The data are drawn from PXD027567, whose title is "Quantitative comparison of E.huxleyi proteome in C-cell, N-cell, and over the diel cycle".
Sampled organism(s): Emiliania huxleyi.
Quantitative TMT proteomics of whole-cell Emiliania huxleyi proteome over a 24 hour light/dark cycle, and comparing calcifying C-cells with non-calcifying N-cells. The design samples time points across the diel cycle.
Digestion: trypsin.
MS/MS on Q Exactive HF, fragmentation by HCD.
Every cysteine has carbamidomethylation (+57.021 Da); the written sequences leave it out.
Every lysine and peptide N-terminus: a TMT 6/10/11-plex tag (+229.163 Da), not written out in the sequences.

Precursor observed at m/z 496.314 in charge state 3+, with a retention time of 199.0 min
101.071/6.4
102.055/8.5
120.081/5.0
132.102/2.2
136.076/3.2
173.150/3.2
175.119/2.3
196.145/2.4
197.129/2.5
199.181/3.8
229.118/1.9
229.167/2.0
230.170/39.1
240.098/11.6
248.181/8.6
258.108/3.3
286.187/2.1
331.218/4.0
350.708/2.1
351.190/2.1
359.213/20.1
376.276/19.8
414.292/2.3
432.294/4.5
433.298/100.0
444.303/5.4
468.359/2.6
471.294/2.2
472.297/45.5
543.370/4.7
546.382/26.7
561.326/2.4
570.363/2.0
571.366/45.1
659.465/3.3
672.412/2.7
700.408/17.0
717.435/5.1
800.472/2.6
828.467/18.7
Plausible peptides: {"ELVEQLLGK": "99%"}
Elemental formula: C62[13C]8H121N13[15N]2O19
Theoretical neutral mass: 1485.9172 Da
Explained intensity: 86%
Bonds covered: 8 of 8
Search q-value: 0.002
Measured neutral mass: 1485.920 Da
Termini: one end was not made by the enzyme
Residues whose order the peaks leave open: none
Matched peaks:
101.071/6.4 = immonium Q
102.055/8.5 = immonium E
120.081/5.0 = ?
132.102/2.2 = ?
136.076/3.2 = ?
173.150/3.2 = ?
175.119/2.3 = ?
196.145/2.4 = ?
197.129/2.5 = ?
199.181/3.8 = ?
229.118/1.9 = internal-VE
229.167/2.0 = ?
230.170/39.1 = cleaved tag
240.098/11.6 = internal-EQ-H2O
248.181/8.6 = ?
258.108/3.3 = internal-EQ
286.187/2.1 = ?
331.218/4.0 = a1
350.708/2.1 = ?
351.190/2.1 = ?
359.213/20.1 = b1
376.276/19.8 = y1
414.292/2.3 = ?
432.294/4.5 = ?
433.298/100.0 = y2
444.303/5.4 = a2
468.359/2.6 = ?
471.294/2.2 = ?
472.297/45.5 = b2
543.370/4.7 = a3
546.382/26.7 = y3
561.326/2.4 = ?
570.363/2.0 = ?
571.366/45.1 = b3
659.465/3.3 = y4
672.412/2.7 = a4
700.408/17.0 = b4
717.435/5.1 = ?
800.472/2.6 = a5
828.467/18.7 = b5